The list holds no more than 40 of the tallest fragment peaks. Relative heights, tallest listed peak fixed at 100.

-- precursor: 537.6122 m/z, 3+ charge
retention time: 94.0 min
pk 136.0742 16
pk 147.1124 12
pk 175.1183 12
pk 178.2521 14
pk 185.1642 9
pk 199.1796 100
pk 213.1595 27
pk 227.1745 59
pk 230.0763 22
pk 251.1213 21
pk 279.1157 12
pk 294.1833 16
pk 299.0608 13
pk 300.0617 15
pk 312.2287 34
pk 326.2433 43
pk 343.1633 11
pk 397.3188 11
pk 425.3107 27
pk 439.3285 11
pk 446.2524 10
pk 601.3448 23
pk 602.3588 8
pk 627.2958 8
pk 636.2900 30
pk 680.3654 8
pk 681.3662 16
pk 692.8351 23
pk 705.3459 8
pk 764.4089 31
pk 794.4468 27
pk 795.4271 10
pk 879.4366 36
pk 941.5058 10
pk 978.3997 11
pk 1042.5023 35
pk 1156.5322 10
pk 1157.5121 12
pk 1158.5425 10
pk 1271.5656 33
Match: ILLNN(deam)YDYGHLFK 50%; ILLN(deam)NYDYGHLFK 50%
The doubt is over which residue is modified.
Labelled peaks (top candidate):
y1 147.1124
y2 294.1833
y5 601.3448
y6 764.4089
y7 879.4366
y8 1042.5023
y9 1157.5121
y10 1271.5656
y10 2+ 636.2900
y11 2+ 692.8351
b2 227.1745
a2 199.1796
NN(deam) internal 230.0763
LNN(deam) internal 343.1633
Imm-Y 136.0742

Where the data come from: Conditions of this sample: organism: Saccharomyces cerevisiae. The protease here was trypsin. Note that fragmentation was by HCD.